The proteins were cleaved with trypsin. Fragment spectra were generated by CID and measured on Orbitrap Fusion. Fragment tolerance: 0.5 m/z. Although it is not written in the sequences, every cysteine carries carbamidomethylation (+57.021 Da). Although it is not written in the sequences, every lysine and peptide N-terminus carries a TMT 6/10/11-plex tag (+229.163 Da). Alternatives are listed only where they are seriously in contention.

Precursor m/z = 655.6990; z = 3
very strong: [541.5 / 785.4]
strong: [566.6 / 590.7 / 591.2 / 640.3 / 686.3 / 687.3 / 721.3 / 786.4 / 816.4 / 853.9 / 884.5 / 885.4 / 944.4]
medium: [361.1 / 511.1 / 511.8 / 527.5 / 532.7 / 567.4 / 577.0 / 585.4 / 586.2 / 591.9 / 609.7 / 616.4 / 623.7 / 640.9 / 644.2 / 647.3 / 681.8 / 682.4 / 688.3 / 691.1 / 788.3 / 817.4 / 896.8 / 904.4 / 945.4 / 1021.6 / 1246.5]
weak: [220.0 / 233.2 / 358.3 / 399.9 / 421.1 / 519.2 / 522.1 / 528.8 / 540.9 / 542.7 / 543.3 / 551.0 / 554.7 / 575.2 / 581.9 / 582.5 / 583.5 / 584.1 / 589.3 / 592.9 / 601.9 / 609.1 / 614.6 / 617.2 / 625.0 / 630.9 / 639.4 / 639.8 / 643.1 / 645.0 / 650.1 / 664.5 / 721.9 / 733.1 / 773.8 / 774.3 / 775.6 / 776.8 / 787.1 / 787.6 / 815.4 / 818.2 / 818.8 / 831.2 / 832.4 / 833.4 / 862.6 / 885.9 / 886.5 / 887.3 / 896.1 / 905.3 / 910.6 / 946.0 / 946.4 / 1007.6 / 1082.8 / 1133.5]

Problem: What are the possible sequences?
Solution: AMLAAEQHVVTPALER (prob. 0.99)

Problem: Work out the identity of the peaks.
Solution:
ion	m/z
y9(2+)	511.8
b8-NH3(2+) or b8-H2O(2+)	532.7
b8(2+)	541.5
y10(2+)	575.2
y5	585.4
y5+i	586.2
b9(2+)	591.2
b4	616.4
b4+i	617.2
b10(2+) or y11(2+)	640.3
b11-H2O(2+)	681.8
y6	686.3
b11(2+)	691.1
y7	785.4
y7+i	786.4
b6	816.4
b6+i	817.4
y8	884.5
y8+i	885.4
b15(2+)	896.1
b7	944.4
b7+i	945.4
y9	1021.6

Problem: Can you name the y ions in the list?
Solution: y5, y6, y7, y8, y9 and y10.

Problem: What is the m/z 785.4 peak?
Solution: mz=785.4; ion=y7; description=the last 7 residues (VTPALER), charge 1+

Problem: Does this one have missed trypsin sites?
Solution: There are none.